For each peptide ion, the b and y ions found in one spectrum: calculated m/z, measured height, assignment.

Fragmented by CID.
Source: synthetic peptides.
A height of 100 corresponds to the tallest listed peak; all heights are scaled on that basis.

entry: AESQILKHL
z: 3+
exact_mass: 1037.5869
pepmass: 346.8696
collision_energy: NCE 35
peaks:
  201.087: 13  # b2
  419.761: 100  # y7++
  454.253: 2  # b8++
  484.282: 21  # y8++

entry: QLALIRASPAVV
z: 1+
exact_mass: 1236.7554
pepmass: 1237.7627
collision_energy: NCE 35
peaks:
  426.271: 2  # b4
  539.355: 4  # b5
  695.456: 33  # b6
  699.415: 4  # y7
  766.493: 17  # b7
  812.499: 5  # y8
  853.525: 18  # b8
  925.583: 11  # y9
  950.578: 2  # b9
  996.620: 13  # y10
  1021.615: 20  # b10
  1109.704: 7  # y11
  1120.684: 100  # b11

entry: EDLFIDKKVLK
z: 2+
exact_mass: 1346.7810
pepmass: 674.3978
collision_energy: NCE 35
peaks:
  245.077: 7  # b2
  260.197: 7  # y2
  358.161: 11  # b3
  359.265: 7  # y3
  422.287: 5  # y7++
  487.360: 24  # y4
  495.269: 24  # b8++
  505.229: 9  # b4
  544.803: 3  # b9++
  552.363: 100  # y9++
  601.345: 29  # b10++
  609.876: 19  # y10++
  615.455: 40  # y5
  618.313: 7  # b5
  730.482: 28  # y6
  733.340: 9  # b6
  843.566: 36  # y7
  861.435: 3  # b7
  989.530: 7  # b8
  990.635: 22  # y8
  1088.599: 10  # b9
  1103.719: 2  # y9
  1201.683: 19  # b10

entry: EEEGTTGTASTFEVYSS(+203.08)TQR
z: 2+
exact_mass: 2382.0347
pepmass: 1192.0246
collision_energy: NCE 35
peaks:
  404.225: 9  # y3
  445.157: 1  # b4
  546.204: 5  # b5
  647.252: 9  # b6
  694.337: 8  # y4
  704.273: 7  # b7
  710.833: 2  # y10++
  781.369: 42  # y5
  805.321: 12  # b8
  840.392: 100  # y13++
  868.902: 5  # y14++
  876.358: 29  # b9
  944.432: 57  # y6
  963.390: 7  # b10
  969.950: 61  # y16++
  1043.500: 29  # y7
  1064.438: 10  # b11
  1127.503: 3  # y19++
  1172.543: 16  # y8
  1211.506: 12  # b12
  1319.611: 14  # y9
  1340.549: 32  # b13
  1420.659: 14  # y10
  1439.617: 47  # b14
  1507.691: 27  # y11
  1578.728: 17  # y12
  1602.681: 37  # b15
  1679.776: 1  # y13
  1689.713: 19  # b16
  1736.797: 8  # y14
  1837.845: 5  # y15

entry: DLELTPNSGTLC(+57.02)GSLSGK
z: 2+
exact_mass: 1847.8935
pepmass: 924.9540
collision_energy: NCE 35
peaks:
  291.166: 1  # y3
  358.161: 6  # b3
  404.250: 2  # y4
  471.245: 6  # b4
  548.304: 4  # y6
  572.293: 20  # b5
  639.311: 12  # y13++
  689.835: 11  # y14++
  708.334: 8  # y7
  746.377: 9  # y15++
  783.388: 1  # b7
  810.898: 8  # y16++
  821.419: 4  # y8
  867.441: 2  # y17++
  870.420: 3  # b8
  979.488: 6  # y10
  1028.490: 2  # b10
  1066.520: 4  # y11
  1141.573: 3  # b11
  1180.563: 2  # y12
  1277.615: 100  # y13
  1301.604: 2  # b12
  1378.663: 22  # y14
  1445.658: 1  # b14
  1491.747: 2  # y15
  1558.742: 2  # b15
  1645.774: 2  # b16

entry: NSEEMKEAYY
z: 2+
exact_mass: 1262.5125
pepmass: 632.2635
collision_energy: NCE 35
peaks:
  182.081: 12  # y1
  202.082: 6  # b2
  331.125: 7  # b3
  345.145: 39  # y2
  402.683: 5  # y6++
  416.182: 3  # y3
  424.676: 2  # b7++
  460.167: 17  # b4
  541.727: 80  # b9++
  545.224: 6  # y4
  575.242: 5  # y9++
  591.208: 20  # b5
  673.319: 16  # y5
  719.303: 6  # b6
  804.360: 48  # y6
  848.345: 7  # b7
  919.383: 70  # b8
  933.402: 21  # y7
  1062.445: 13  # y8
  1082.446: 100  # b9

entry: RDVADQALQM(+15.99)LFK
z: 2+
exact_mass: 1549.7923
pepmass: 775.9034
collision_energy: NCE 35
peaks:
  272.135: 6  # b2
  294.181: 9  # y2
  343.167: 1  # b6++
  371.204: 3  # b3
  378.685: 2  # b7++
  407.265: 6  # y3
  435.227: 2  # b8++
  442.241: 5  # b4
  499.257: 5  # b9++
  554.301: 7  # y4
  555.287: 5  # y9++
  557.268: 100  # b5
  572.774: 37  # b10++
  629.316: 8  # b11++
  640.339: 11  # y11++
  682.359: 7  # y5
  685.326: 10  # b6
  697.853: 2  # y12++
  702.851: 8  # b12++
  756.363: 19  # b7
  795.443: 4  # y6
  866.480: 4  # y7
  869.448: 26  # b8
  994.539: 45  # y8
  997.506: 22  # b9
  1109.566: 3  # y9
  1144.542: 12  # b10
  1180.603: 3  # y10
  1257.626: 18  # b11
  1279.672: 3  # y11
  1394.698: 2  # y12
  1404.694: 13  # b12

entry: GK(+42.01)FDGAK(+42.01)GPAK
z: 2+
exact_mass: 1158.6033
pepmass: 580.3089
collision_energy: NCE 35
peaks:
  228.134: 36  # b2
  315.203: 11  # y3
  335.698: 2  # y7++
  372.224: 71  # y4
  375.203: 24  # b3
  394.701: 1  # b7++
  466.745: 3  # y9++
  471.738: 6  # b9++
  490.230: 12  # b4
  507.256: 3  # b10++
  542.330: 28  # y5
  547.251: 5  # b5
  551.798: 5  # y10++
  613.367: 7  # y6
  618.288: 13  # b6
  670.388: 31  # y7
  785.415: 57  # y8
  788.394: 47  # b7
  845.415: 11  # b8
  932.484: 100  # y9
  942.468: 2  # b9
  1013.505: 30  # b10